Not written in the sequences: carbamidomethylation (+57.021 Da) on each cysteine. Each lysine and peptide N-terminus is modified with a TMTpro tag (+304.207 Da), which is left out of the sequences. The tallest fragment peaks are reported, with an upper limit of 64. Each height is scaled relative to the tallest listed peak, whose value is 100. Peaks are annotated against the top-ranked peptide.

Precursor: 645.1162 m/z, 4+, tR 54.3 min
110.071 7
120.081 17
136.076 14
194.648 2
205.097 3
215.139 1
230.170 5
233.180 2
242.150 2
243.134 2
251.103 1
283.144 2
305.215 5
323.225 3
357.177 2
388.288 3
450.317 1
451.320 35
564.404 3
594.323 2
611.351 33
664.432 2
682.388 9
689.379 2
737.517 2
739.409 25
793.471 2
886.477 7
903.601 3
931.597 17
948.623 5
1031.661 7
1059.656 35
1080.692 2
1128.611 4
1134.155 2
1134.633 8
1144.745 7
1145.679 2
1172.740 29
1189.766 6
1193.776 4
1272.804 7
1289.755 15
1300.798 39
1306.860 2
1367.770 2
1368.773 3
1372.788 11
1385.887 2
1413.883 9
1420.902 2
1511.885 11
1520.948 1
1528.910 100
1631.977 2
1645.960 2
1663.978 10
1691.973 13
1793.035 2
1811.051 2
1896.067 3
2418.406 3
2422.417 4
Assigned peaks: 110.071 = Imm-H | 120.081 = Imm-F | 136.076 = Imm-Y | 205.097 = internal FG | 242.150 = internal QL | 305.215 = cleaved tag | 357.177 = internal QLD | 451.320 = y1 | 594.323 = y2-NH3 | 611.351 = y2 | 682.388 = y3 | 737.517 = b1 | 739.409 = y4 | 886.477 = y5 | 903.601 = a3 | 931.597 = b3 | 1031.661 = a4 | 1059.656 = b4 | 1144.745 = a5 | 1172.740 = b5 | 1272.804 = a6 | 1300.798 = b6 | 1385.887 = a7 | 1413.883 = b7 | 1511.885 = b8-NH3 | 1528.910 = b8 | 1663.978 = a9 | 1691.973 = b9 | 1896.067 = b11
Match: KGHQLQLDYFGACK [99%]
PTMs: only the fixed ones | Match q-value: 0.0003 | Protein match: SPARC-like protein 1 (Sparcl1, P24054) | Protein positions: 467-480 | Species: Rattus norvegicus | Order not shown by the fragments: G2-H3

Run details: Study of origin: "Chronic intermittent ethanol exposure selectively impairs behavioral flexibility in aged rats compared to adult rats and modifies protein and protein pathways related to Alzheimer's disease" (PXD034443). The origin of the sample is Rattus norvegicus. The sample: material: hippocampus; time: young adult (8 weeks old at start); tmt mix: ethanol gavage and water gavage rats; fraction: 15. Cleavage enzyme: trypsin. Measured on Q Exactive HF.